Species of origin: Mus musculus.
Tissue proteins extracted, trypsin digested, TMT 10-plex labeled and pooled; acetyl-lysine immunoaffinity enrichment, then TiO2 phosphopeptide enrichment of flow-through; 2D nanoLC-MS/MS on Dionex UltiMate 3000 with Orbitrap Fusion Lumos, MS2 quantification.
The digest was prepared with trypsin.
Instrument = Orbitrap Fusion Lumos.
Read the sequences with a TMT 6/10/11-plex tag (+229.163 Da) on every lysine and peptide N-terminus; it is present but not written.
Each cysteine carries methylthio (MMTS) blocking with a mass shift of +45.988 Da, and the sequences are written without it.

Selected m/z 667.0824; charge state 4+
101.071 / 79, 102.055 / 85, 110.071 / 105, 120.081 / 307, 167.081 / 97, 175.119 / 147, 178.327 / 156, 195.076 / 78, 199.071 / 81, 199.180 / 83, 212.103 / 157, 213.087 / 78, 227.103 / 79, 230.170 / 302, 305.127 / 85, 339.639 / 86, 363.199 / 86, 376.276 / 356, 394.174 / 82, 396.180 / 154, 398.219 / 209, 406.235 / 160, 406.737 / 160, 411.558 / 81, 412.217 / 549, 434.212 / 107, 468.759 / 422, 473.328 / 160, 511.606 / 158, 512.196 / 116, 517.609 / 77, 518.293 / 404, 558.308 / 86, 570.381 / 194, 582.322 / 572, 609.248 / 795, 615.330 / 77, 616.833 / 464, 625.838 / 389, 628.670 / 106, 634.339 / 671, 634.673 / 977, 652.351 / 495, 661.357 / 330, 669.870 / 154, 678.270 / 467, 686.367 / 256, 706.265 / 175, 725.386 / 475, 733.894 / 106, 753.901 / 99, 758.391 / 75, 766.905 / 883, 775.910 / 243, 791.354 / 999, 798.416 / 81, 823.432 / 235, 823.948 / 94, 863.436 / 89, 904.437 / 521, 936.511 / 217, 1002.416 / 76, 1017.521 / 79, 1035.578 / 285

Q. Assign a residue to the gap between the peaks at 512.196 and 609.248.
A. That is a gap of 97.052, so it matches proline (P) (residue mass 97.053).

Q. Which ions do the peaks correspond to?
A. 101.071 is Q immonium, 102.055 is E immonium, 110.071 is H immonium, 175.119 is y1, 230.170 is intact tag, 305.127 is y5^2, 339.639 is y6-H3PO4^2, 363.199 is y3, 394.174 is LLS(ph) internal, 396.180 is y7-H3PO4^2, 412.217 is b5^2, 468.759 is b6^2, 512.196 is y4, 518.293 is b7^2, 582.322 is b8^2, 609.248 is y5, 616.833 is b9-H2O^2, 625.838 is b9^2, 652.351 is b10-H2O^2, 661.357 is b10^2, 678.270 is y6-H3PO4, 686.367 is b4, 725.386 is b11^2, 766.905 is b12-H2O^2, 775.910 is b12^2, 791.354 is y7-H3PO4, 823.432 is b5, 904.437 is y8-H3PO4, 936.511 is b6, 1002.416 is y8, 1017.521 is y9-H3PO4, 1035.578 is b7

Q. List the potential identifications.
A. VENNHLVQSAQTLLLS(ph)PCTSR [firm, 99%]

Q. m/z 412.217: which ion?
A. The ion b5^2 accounts for m/z 412.217: the first 5 residues (VENNH), charge 2+.

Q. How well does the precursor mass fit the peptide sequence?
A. Calculated m/z 667.0815 implies an error of +1.4 ppm.